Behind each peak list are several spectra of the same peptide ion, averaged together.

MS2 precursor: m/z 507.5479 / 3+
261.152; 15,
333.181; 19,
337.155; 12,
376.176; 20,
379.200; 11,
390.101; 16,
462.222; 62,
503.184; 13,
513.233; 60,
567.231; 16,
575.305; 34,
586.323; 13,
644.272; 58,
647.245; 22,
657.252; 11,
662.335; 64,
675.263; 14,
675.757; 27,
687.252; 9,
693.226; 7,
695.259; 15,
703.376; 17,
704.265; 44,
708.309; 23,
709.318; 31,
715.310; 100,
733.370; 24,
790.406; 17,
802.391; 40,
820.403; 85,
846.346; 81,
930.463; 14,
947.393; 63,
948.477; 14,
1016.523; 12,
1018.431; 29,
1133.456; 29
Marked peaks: 715.310 -> y7; 846.346 -> y8; 947.393 -> y9; 513.233 -> y5; 644.272 -> y6; 704.265 -> y14²⁺; 1133.456 -> y11; 1018.431 -> y10; 675.757 -> y13²⁺; 647.245 -> y12²⁺; 376.176 -> y4; 567.231 -> y11²⁺; 390.101 -> int GGC[Carbamidomethyl]D; 261.152 -> y3; 695.259 -> y14-H2O²⁺; 675.263 -> b7; 503.184 -> b5; 657.252 -> b7-H2O
Best hit: IGGC[Carbamidomethyl]DATMAMHDGGK
How sure: 99%
Modified residues: carbamidomethylation on C4
Bonds covered: 12 of 14

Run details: Source organism: Zea mays. Fragment ions were generated by CID.